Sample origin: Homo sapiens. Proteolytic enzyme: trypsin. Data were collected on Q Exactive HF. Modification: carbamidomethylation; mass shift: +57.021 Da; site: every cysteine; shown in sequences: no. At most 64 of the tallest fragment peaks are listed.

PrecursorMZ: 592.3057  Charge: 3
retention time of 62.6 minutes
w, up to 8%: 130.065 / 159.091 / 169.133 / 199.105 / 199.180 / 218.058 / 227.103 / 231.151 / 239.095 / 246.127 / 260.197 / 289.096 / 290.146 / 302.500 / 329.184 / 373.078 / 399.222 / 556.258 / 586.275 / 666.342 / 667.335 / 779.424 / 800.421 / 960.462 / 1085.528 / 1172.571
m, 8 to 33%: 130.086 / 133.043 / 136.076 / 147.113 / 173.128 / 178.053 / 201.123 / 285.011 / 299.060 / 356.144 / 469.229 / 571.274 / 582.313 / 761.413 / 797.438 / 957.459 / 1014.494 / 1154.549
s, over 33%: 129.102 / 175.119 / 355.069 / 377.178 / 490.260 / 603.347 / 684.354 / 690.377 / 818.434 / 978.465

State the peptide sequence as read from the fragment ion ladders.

Precursor (3+) at m/z 592.3057: neutral mass 1773.895 Da.

Reading the y ions from the C-terminus, with water plus a proton (19.018) as the start:
y1 175.119: +156.101 = R
y2 290.146: +115.027 = D
y3 377.178: +87.032 = S
y4 490.260: +113.082 = L/I
y5 603.347: +113.087 = L/I
y6 690.377: +87.030 = S
y7 761.413: +71.036 = A
y8 818.434: +57.021 = G
y9 978.465: +160.031 = C(+57.02)
Between the last y ion and the whole peptide (MH+): 796.44 = residues left unassigned

From the N-terminus, the b series, with one proton (1.007) as its origin:
b(n) 571.274: +570.267 = residues left unassigned
b(n) 684.354: +113.080 = L/I
b(n) 797.438: +113.084 = L/I
b(n) 957.459: +160.021 = C(+57.02)
b(n) 1014.494: +57.035 = G
b(n) 1085.528: +71.034 = A
b(n) 1172.571: +87.043 = S

These singly charged ions give only part of the sequence: [gap 570.267]LLCGASLLSDR. Read L as L or I.

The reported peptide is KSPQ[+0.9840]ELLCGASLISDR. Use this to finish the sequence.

The gap of 570.267 is KSPQ[+0.9840]E, calculated 570.265.
Calculated mass 1773.893 Da; observed 1773.895 Da.

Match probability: 90%
Fragment ions: 133.043 C(cam) immonium, 173.128 int. SL-CO, 175.119 y1+, 199.105 b2-NH3+, 201.123 int. SL, 218.058 int. CG, 227.103 int. PQ[+0.9840], 289.096 int. CGA, 290.146 y2+, 356.144 int. PQ[+0.9840]E, 377.178 y3+, 399.222 b7++, 469.229 int. PQ[+0.9840]EL, 490.260 y4+, 571.274 b5+, 582.313 int. PQ[+0.9840]ELL, 603.347 y5+, 666.342 b6-H2O+, 667.335 y12++, 684.354 b6+, 690.377 y6+, 761.413 y7+, 779.424 b7-H2O+, 797.438 b7+, 800.421 y8-H2O+, 818.434 y8+, 957.459 b8+, 960.462 y9-H2O+, 978.465 y9+, 1014.494 b9+, 1085.528 b10+, 1154.549 b11-H2O+, 1172.571 b11+